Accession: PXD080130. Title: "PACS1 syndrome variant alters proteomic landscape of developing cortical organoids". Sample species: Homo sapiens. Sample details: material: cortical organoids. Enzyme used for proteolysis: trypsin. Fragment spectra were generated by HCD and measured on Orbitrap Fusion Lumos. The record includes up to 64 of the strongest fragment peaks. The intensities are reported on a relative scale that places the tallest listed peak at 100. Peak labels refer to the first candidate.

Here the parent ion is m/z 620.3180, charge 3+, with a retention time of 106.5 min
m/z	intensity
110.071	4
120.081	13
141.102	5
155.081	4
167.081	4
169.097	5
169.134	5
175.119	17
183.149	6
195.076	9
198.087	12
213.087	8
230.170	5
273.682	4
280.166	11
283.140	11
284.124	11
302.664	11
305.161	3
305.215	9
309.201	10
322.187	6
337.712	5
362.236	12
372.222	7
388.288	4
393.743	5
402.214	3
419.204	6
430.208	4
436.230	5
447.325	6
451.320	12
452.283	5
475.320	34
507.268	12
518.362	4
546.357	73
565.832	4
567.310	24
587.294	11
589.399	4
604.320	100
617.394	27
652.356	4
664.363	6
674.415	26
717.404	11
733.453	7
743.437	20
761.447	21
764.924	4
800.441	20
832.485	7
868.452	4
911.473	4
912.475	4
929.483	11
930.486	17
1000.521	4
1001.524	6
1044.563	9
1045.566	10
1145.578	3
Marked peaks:
ion	m/z
y1	175.119
y2	322.187
y3	436.230
y4	507.268
y5	604.320
y5++	302.664
y6	717.404
b1	362.236
b2	475.320
b3	546.357
b4	617.394
b5	674.415
b6	761.447
b7	832.485
y2-NH3	305.161
y3-NH3	419.204
y5-NH3	587.294
y7-H3PO4	800.441
y8-H3PO4	929.483
y9-H3PO4	1000.521
b6-H2O	743.437
b9-H3PO4	1044.563
a2	447.325
a3	518.362
a4	589.399
a6	733.453
internal-PA-CO	141.102
internal-PA	169.097
internal-PAN	283.140
internal-PANF	430.208
immonium F	120.081
whole tag	305.215
b9-H3PO4 M+1	1045.566
Sequences that fit:
1. (tmtpro)-GLAAGSAET(ph)LPANFR (confidence 99%)
Modifications: a TMTpro tag on the N-terminus and phosphorylation on T9
Calculated monoisotopic mass: 1857.9311 Da
Precursor mass error: +0.6 ppm
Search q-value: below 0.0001
Source protein: Liprin-alpha-1 (PPFIA1, Q13136)
Residues: 1151-1165
Protein's organism: Homo sapiens
Order not fixed by the main ion series: E8-T9